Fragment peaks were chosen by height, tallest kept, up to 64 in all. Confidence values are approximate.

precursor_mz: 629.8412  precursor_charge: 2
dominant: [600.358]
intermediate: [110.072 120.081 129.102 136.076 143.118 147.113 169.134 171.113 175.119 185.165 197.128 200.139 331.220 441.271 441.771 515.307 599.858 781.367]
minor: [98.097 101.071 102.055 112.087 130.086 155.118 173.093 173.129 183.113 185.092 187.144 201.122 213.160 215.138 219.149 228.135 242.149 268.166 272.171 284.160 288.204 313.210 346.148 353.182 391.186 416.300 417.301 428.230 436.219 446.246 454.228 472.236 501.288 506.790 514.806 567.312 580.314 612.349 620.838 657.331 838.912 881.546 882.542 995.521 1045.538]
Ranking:
#1 [Delta:H(2)C(2)]-VASSTLLDDRR [fairly high, 85%]
PTMs: an acetaldehyde adduct on the N-terminus
Precursor mass error: +0.1 ppm
Backbone bonds with an ion: 6 of 10
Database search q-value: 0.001
Taxon: Mus musculus
Neutral mass: 1257.668 Da
Order taken from the database: V1-A2, S4-T5, L6-D8
Annotation:
- a1, 98.097
- immonium R-NH3, 112.087
- a2, 169.134
- y1, 175.119
- b2, 197.128
- b3, 284.160
- y2-H2O, 313.210
- y2, 331.220
- b4-H2O, 353.182
- y3, 446.246
- b5-H2O, 454.228
- b5, 472.236
- b6-H2O, 567.312
- prec-H2O++, 620.838
- y5-NH3, 657.331

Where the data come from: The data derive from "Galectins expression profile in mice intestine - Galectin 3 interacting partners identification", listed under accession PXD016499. The sample was obtained from Mus musculus. The sample: strain: C57BL/6; material: jejunum enterocytes. Protein digestion was performed with trypsin. Ions fragmented via HCD.